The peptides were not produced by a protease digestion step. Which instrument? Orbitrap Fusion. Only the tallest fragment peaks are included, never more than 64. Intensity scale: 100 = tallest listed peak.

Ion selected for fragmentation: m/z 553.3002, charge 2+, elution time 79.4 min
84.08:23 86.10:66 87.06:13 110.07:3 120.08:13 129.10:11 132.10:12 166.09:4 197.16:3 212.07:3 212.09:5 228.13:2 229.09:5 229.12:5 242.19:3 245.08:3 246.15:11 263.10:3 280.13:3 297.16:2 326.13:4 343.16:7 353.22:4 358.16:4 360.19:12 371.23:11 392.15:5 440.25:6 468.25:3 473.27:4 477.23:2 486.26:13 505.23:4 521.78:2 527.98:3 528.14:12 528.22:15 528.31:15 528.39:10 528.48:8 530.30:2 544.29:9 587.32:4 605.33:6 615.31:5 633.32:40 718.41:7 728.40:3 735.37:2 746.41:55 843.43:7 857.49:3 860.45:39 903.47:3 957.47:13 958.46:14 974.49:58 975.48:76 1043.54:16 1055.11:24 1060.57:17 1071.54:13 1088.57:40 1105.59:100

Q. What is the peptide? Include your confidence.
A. KLEDFINNI
ID confidence: very high, 99%

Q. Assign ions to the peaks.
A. 1105.59 = prec, 86.10 = imm. L/I, 974.49 = b8, 746.41 = b6, 633.32 = b5, 860.45 = b7, 84.08 = imm. K-NH3, 87.06 = imm. N, 957.47 = b8-NH3, 486.26 = b4, 120.08 = imm. F, 360.19 = y3, 132.10 = y1, 246.15 = y2, 371.23 = b3, 544.29 = prec-H2O²⁺, 343.16 = y3-NH3, 843.43 = b7-NH3, 718.41 = a6, 605.33 = a5, 392.15 = int(EDF), 229.12 = y2-NH3, 615.31 = b5-H2O, 229.09 = int(NN), 505.23 = int(LEDF), 358.16 = int(LED), 473.27 = y4, 353.22 = b3-H2O, 263.10 = int(DF), 728.40 = b6-H2O, 245.08 = int(ED), 242.19 = b2, 468.25 = b4-H2O, 228.13 = y2-H2O, 735.37 = y6

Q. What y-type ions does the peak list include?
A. y1, y2, y3, y4 and y6.

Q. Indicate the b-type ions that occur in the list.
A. b2, b3, b4, b5, b6, b7 and b8.

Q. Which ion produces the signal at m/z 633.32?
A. The annotation at m/z 633.32 is b5, which stands for the first 5 residues (KLEDF), charge 1+.